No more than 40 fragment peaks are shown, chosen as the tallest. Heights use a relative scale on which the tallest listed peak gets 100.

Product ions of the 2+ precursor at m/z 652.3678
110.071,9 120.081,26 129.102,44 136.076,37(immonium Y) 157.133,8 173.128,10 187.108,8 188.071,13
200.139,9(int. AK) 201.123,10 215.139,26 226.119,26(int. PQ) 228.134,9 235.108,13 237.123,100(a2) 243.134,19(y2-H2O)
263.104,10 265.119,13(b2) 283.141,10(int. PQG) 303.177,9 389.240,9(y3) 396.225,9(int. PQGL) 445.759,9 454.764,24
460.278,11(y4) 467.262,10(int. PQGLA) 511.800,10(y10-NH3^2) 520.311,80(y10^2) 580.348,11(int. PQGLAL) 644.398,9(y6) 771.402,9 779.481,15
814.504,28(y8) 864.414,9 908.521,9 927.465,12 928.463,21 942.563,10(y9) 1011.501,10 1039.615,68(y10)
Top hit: TYPQGLALAKEI, probability 99%
Mods: none; Monoisotopic mass: 1302.7184 Da; Share of listed intensity explained: 60%; Cleavages seen: 6 of 11; Precursor neutral mass: 1302.721 Da

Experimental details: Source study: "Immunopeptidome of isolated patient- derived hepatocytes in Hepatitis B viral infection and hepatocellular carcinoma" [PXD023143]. Material from Homo sapiens was analysed. Experimental condition: extract: HLA-I bound peptides (immunoprecipitation). The workflow contained no protease digestion step. Precursors were fragmented using HCD; instrument: Orbitrap Fusion Lumos.